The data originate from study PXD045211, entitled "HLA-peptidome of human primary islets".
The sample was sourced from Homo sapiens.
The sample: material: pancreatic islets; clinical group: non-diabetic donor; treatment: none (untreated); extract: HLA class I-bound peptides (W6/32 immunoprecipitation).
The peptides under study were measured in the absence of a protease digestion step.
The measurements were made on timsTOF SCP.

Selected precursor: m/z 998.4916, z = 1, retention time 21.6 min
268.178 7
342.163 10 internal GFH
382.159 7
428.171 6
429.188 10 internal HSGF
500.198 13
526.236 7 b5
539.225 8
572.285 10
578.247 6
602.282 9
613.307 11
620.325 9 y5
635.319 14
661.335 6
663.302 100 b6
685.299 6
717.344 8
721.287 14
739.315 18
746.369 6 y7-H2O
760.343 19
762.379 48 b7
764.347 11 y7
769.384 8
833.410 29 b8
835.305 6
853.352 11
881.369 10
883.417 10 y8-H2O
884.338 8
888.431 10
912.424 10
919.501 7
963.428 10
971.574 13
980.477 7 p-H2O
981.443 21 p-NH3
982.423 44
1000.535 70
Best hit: PHSGFHVAF [almost certain, 99%]
PTMs: none; Calculated mass: 997.4770 Da; Precursor error: +7.3 ppm; Protein: Calcium uptake protein 2, mitochondrial (MICU2, Q8IYU8); Residues: 173-181